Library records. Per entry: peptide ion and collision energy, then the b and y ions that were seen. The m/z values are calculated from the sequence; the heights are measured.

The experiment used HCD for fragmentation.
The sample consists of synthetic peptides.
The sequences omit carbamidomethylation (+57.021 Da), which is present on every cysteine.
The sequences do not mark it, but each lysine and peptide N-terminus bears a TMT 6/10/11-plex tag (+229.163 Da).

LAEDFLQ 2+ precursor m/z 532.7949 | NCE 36
147.076 430 y1
260.160 70 y2
343.254 70 b1
414.291 70 b2
543.334 70 b3
658.361 999 b4
805.429 480 b5
918.513 60 b6

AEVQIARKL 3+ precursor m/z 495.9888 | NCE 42
132.102 20 y1
301.207 220 b1
323.234 10 y3++
358.753 50 y4++
415.295 40 y5++
430.250 999 b2
479.324 40 y6++
489.360 420 y2
499.303 110 b7++
528.858 220 y7++
529.318 729 b3
593.379 140 y8++
645.461 20 y3
657.377 709 b4
716.498 40 y4
770.461 120 b5
829.582 30 y5
841.498 70 b6
957.641 40 y6
997.599 20 b7
1056.709 10 y7
1185.752 20 y8

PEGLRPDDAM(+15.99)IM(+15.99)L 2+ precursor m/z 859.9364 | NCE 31
279.137 290 y2
392.221 90 y3
456.266 220 b2
497.780 569 b7++
513.287 50 b3
555.293 999 b8++
590.812 150 b9++
626.371 70 b4
664.329 340 b10++
720.871 270 b11++
782.472 130 b5
794.389 190 b12++
994.552 80 b7
1109.579 90 b8
1180.616 30 b9